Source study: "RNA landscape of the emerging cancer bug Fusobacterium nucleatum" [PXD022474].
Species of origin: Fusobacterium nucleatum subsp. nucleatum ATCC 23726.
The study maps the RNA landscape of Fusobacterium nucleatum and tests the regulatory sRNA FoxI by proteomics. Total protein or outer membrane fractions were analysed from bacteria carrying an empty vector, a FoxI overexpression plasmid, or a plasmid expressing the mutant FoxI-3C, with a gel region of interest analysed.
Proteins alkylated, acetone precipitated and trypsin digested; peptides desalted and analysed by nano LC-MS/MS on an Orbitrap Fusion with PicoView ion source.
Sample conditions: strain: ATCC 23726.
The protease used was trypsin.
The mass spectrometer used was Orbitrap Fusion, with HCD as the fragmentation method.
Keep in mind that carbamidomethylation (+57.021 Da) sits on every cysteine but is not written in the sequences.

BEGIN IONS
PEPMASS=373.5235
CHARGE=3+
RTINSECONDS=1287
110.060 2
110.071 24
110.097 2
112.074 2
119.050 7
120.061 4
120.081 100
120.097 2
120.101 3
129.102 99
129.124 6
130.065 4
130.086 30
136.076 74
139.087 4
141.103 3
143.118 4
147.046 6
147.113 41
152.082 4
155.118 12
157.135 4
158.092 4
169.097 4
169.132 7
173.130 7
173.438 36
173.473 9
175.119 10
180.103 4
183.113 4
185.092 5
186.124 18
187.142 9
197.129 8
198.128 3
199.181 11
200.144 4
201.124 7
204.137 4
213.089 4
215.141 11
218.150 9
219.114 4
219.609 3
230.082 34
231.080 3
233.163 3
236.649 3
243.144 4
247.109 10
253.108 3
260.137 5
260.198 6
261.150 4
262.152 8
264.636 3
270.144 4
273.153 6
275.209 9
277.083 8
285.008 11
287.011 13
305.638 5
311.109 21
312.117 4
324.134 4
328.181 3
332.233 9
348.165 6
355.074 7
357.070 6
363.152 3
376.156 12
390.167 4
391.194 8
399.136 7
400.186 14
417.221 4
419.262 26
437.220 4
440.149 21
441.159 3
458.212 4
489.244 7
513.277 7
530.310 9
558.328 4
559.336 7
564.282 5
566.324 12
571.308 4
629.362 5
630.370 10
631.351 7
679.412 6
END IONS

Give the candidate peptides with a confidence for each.
YM(ox)EIFSGKK
How sure: confident

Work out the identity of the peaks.
147.113 -> y1, 275.209 -> y2, 332.233 -> y3, 419.262 -> y4, 566.324 -> y5, 679.412 -> y6, 311.109 -> b2, 440.149 -> b3, 129.102 -> y1-H2O, 130.086 -> y1-NH3, 247.109 -> b2-CH4SO, 390.167 -> internal M(ox)EI, 120.081 -> imm(F), 136.076 -> imm(Y)

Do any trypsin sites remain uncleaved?
The chain stayed uncut after K8, which makes 1.

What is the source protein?
Phosphate acyltransferase (plsX, Q8RGX8), residues 164 to 172.